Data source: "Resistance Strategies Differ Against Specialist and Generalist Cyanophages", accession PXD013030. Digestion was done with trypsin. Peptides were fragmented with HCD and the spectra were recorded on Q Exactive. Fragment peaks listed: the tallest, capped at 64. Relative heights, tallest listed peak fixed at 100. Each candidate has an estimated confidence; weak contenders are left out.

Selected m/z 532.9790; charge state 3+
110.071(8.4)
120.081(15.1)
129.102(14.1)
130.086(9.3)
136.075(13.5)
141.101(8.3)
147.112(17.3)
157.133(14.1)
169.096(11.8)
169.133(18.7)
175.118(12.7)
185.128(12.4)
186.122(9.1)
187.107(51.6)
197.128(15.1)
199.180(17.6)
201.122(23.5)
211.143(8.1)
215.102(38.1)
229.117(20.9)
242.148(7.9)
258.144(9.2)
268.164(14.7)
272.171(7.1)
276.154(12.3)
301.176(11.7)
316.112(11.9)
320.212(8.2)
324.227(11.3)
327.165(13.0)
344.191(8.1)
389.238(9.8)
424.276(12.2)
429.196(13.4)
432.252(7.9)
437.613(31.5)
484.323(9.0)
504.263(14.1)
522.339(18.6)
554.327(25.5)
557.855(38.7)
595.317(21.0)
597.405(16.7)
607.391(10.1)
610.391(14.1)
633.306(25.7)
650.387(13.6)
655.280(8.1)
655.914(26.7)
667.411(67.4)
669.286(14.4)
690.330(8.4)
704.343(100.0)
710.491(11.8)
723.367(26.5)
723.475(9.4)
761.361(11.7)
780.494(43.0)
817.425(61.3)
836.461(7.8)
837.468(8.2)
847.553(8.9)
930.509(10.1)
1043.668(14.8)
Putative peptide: TGK(cam)PLLIIAEDIEK
Conf.: low
Close rivals: (cam)-TGKPLLIIAEDIEK (very low)
Measured neutral mass: 1595.915 Da
Explained peaks, taking the likeliest candidate: y_1 at 147.11, y_2 at 276.15, y_3 at 389.24, y_4 at 504.26, y_5 at 633.31, y_6 at 704.34, y_7 at 817.43, y_8 at 930.51, b_3 at 344.19, b_5 at 554.33, b_6 at 667.41, b_7 at 780.49, y_1-H2O at 129.10, y_1-NH3 at 130.09, y_2-H2O at 258.14, b_3-NH3 at 327.17, b_6-NH3 at 650.39, AED internal at 316.11, PLL internal at 324.23, IAED internal at 429.20